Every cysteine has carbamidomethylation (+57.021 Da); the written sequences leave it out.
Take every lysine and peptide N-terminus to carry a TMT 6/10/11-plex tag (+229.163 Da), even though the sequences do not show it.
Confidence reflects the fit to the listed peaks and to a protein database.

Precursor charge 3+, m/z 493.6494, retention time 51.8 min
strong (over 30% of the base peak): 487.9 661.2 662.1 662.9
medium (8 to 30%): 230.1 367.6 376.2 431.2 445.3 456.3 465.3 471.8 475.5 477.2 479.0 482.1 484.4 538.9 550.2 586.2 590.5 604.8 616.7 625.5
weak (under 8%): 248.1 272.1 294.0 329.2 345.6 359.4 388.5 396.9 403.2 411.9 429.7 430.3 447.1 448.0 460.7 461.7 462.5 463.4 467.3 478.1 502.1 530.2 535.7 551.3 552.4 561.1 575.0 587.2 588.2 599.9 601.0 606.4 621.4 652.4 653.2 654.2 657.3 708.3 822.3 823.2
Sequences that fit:
  KMGNITK - 0.95
PTMs: only the fixed ones
Molecular formula: C57[13C]12H122N13[15N]3O16S
Monoisotopic mass: 1477.9259 Da
Intensity explained: 22%
Peak assignments: y1 at 376.2; b4++ at 445.3; y2 at 477.2; y2 M+1 at 478.1; precursor-H2O+++ at 487.9; y3 at 590.5

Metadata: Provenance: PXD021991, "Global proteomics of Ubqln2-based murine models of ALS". Organisms in this study: Homo sapiens and Mus musculus. Proteins were digested with trypsin. How were the ions fragmented? By CID. Fragment m/z values are accurate only to about 0.5.